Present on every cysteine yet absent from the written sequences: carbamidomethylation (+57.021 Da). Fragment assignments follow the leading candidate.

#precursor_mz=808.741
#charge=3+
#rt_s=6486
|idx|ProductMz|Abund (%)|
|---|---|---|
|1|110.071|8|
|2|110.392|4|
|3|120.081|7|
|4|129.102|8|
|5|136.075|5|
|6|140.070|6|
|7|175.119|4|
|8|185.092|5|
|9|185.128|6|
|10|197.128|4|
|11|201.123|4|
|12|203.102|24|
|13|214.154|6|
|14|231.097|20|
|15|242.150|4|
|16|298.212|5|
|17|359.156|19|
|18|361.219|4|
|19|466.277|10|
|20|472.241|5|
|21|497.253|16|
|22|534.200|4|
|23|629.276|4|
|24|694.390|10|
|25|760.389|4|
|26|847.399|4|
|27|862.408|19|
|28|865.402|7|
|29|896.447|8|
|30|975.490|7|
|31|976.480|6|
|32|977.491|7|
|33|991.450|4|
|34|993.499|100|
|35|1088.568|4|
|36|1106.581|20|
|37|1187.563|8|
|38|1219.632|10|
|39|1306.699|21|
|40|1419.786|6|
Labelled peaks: 129.10 is y1-H2O, 136.08 is imm Y, 185.09 is internal PS, 201.12 is internal IS, 203.10 is a2, 214.15 is internal QL-CO, 231.10 is b2, 242.15 is internal QL, 359.16 is b3, 466.28 is y3, 472.24 is b4, 497.25 is y8 2+, 694.39 is y5, 896.45 is y7, 975.49 is y8-H2O, 976.48 is y8-NH3, 977.49 is y8-NH3 M+1, 993.50 is y8, 1088.57 is y9-H2O, 1106.58 is y9, 1306.70 is y11, 1419.79 is y12
First choice: TEQLTDSTEISLLPSDIDRYK
How sure: near certain, 99%
Other candidates: none close
Modifications: none
Theoretical neutral mass: 2423.2068 Da
Share of listed intensity explained: 74%
Cleavages seen: 10 of 20
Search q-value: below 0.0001
Source protein: Glycerol-3-phosphate dehydrogenase, mitochondrial (Gpd2, Q64521)
Order taken from the database: T1-E2, T5-E9, S11-L12, S15-D16, I17-D18, R19-K21
Probable co-eluting peptide: AILVDLEPGTMDSVR (2+, m/z 808.42): 175.12 is y1, 185.13 is b2, 298.21 is b3, 361.22 is y3, 862.41 is y8, 991.45 is y9

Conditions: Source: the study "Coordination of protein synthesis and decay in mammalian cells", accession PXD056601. Sample from Mus musculus. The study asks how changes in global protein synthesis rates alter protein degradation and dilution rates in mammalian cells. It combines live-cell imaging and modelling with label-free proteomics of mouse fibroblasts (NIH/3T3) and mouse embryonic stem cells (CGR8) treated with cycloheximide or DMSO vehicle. The digestion used trypsin. Instrument: Orbitrap Exploris 480, HCD.